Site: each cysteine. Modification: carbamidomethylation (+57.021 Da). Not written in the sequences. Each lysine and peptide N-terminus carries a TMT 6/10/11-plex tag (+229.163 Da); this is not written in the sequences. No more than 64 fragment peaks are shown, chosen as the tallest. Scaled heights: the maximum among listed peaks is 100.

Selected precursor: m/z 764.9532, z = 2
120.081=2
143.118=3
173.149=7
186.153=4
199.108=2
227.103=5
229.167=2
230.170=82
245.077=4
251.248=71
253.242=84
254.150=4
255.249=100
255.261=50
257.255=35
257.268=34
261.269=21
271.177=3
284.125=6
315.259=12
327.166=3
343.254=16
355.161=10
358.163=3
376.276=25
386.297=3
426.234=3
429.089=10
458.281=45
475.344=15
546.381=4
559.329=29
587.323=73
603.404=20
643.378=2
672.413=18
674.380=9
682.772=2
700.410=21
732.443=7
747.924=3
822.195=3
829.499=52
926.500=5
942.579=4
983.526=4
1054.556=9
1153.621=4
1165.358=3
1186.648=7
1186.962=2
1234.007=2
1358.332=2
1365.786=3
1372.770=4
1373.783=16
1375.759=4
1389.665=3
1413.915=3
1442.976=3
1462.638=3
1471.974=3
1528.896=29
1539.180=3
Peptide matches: {"IDELPEGAVK": 0.99}
Modifications: only the fixed ones
Elemental formula: C63[13C]8H119N13[15N]2O21
Theoretical neutral mass: 1527.8914 Da
Mass error: +0.3 ppm
Matched intensity: 49%
Bond coverage: 9 of 9
From protein: Heparin binding growth factor (A0A3Q2E4X4)
Position in protein: 30-39
Neutral mass: 1527.892 Da
Order not fixed by the main ion series: none
Peak labels:
120.081=2 = unassigned
143.118=3 = unassigned
173.149=7 = unassigned
186.153=4 = unassigned
199.108=2 = unassigned
227.103=5 = unassigned
229.167=2 = unassigned
230.170=82 = intact tag
245.077=4 = unassigned
251.248=71 = unassigned
253.242=84 = unassigned
254.150=4 = unassigned
255.249=100 = unassigned
255.261=50 = unassigned
257.255=35 = unassigned
257.268=34 = unassigned
261.269=21 = unassigned
271.177=3 = unassigned
284.125=6 = int. PEG
315.259=12 = a1
327.166=3 = unassigned
343.254=16 = b1
355.161=10 = int. PEGA
358.163=3 = int. DEL
376.276=25 = y1
386.297=3 = unassigned
426.234=3 = unassigned
429.089=10 = unassigned
458.281=45 = b2
475.344=15 = y2
546.381=4 = y3
559.329=29 = a3
587.323=73 = b3
603.404=20 = y4
643.378=2 = unassigned
672.413=18 = a4
674.380=9 = unassigned
682.772=2 = unassigned
700.410=21 = b4
732.443=7 = y5
747.924=3 = unassigned
822.195=3 = unassigned
829.499=52 = y6
926.500=5 = b6
942.579=4 = y7
983.526=4 = b7
1054.556=9 = b8
1153.621=4 = b9
1165.358=3 = unassigned
1186.648=7 = y9
1186.962=2 = unassigned
1234.007=2 = unassigned
1358.332=2 = unassigned
1365.786=3 = unassigned
1372.770=4 = unassigned
1373.783=16 = unassigned
1375.759=4 = unassigned
1389.665=3 = unassigned
1413.915=3 = unassigned
1442.976=3 = unassigned
1462.638=3 = unassigned
1471.974=3 = unassigned
1528.896=29 = p
1539.180=3 = unassigned

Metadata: Species sampled: Cyprinodon variegatus. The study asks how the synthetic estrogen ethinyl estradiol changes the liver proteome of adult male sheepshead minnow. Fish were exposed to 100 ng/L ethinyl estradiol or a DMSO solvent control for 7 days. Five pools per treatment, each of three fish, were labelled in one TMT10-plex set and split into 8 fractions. Experimental condition: run type: fraction series; material: liver; sex: male; TMT mix: 5 ethinyl estradiol 100 ng/L pools and 5 solvent control (DMSO) pools; time: 7 days exposure. Digestion was done with trypsin. Analysis was carried out on LTQ Orbitrap Elite.